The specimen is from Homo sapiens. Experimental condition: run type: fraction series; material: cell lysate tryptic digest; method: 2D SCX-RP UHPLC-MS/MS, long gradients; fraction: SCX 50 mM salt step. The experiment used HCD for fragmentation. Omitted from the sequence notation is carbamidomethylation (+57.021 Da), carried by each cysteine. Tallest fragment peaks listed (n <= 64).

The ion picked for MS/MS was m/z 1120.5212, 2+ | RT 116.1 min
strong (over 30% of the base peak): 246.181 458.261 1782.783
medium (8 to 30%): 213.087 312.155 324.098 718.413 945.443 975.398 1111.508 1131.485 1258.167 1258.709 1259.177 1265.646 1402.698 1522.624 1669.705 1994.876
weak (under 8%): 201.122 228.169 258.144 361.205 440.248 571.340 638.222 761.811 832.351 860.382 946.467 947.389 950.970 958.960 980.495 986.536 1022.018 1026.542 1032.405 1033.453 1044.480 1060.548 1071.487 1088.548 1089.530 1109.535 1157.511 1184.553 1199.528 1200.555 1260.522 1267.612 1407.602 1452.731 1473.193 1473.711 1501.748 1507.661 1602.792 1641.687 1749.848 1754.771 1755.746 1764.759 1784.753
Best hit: YCANETVHGVEFDFIPDVK
Match confidence: high
Modifications: only the fixed ones | Intensity explained: 76% | From protein: Phosphoserine aminotransferase (PSAT1, Q9Y617) | Species: Homo sapiens | Measured neutral mass: 2239.028 Da | Residues whose order the peaks leave open: Y1-C2, A3-E5, V18-K19
Annotated peaks:
201.122 int(TV)
213.087 int(PD)
228.169 y2-H2O
246.181 y2
312.155 int(PDV)
324.098 b2
361.205 y3
440.248 y4-H2O
458.261 y4
571.340 y5
638.222 b5
718.413 y6
761.811 b13^2
958.960 y17^2
975.398 b8
980.495 y8
1032.405 b9
1109.535 y9
1111.508 p-H2O^2
1131.485 b10
1260.522 b11
1265.646 y11
1402.698 y12
1407.602 b12
1501.748 y13
1522.624 b13
1602.792 y14
1641.687 a14
1669.705 b14
1754.771 a15
1764.759 b15-H2O
1782.783 b15
1994.876 b17